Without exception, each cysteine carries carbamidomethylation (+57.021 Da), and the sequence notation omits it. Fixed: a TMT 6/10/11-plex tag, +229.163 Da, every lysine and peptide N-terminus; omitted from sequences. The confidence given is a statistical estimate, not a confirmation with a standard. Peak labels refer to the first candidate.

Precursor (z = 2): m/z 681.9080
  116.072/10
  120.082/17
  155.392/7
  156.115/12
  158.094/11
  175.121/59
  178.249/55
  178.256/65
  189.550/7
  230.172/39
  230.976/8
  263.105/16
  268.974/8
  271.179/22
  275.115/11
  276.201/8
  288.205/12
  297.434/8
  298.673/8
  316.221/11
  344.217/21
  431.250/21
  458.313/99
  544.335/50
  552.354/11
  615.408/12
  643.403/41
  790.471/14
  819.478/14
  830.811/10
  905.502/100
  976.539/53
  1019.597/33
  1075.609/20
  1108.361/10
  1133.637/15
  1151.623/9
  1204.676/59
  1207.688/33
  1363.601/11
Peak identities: 175.12 y1 +R, 288.21 y2 +I, 458.31 y4 +AV, 819.48 y7 +VFD, 1019.60 y9 +SL, 344.22 b1 +N, 431.25 b2 +S, 544.34 b3 +L, 643.40 b4 +V, 790.47 b5 +F, 905.50 b6 +D, 976.54 b7 +A, 1075.61 b8 +V, 158.09 y1-NH3, 271.18 y2-NH3, 316.22 a1, 615.41 a4, 263.11 int(FD), 120.08 immonium F, 230.17 whole tag
Proposed peptide: NSLVFDAVIR
Conf.: very strong
PTMs: only the fixed ones
Calculated monoisotopic mass: 1361.7870 Da
Share of listed intensity explained: 65%
Backbone bonds with an ion: 9 of 9
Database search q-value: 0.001
Neutral mass: 1361.801 Da

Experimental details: The sample was obtained from Desulfitobacterium hafniense DCB-2. Sample conditions: strain: DCB-2; material: cells; extract: OFF-Gel peptide fraction; fraction: 08. Proteins were subjected to digestion with trypsin. Instrument: Orbitrap Fusion Lumos (fragmentation by HCD).